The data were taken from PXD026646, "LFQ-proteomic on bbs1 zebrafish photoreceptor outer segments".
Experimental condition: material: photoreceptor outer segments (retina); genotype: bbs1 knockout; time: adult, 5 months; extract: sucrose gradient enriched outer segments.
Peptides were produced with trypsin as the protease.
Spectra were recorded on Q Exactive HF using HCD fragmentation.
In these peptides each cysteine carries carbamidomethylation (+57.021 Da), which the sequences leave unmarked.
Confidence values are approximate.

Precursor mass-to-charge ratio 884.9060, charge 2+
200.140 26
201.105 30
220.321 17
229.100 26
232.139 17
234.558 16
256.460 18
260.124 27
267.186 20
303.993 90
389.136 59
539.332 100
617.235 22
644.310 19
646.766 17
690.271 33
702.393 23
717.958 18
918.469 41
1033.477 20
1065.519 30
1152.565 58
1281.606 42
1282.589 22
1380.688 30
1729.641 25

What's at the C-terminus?
Arginine (R).

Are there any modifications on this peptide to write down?
No.

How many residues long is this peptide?
15 amino acid residues.

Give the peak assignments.
232.139 [y2 +GR]; 539.332 [y5 +PPL]; 702.393 [y6 +Y]; 918.469 [y8 +SE]; 1065.519 [y9 +F]; 1152.565 [y10 +S]; 1281.606 [y11 +E]; 1380.688 [y12 +V]; 229.100 [b2 +PM]; 389.136 [b3 +C]; 617.235 [b5 +VE]; 201.105 [a2]

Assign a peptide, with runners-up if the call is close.
PMCVESFSEYPPLGR (high)

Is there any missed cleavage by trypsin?
No missed cleavages.

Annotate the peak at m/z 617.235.
Assignment for m/z 617.235: b5, i.e. the first 5 residues (PMCVE), charge 1+.

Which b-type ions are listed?
b2, b3 and b5.

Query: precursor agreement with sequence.
Using the theoretical m/z of 884.9053, one obtains an error of +0.8 ppm.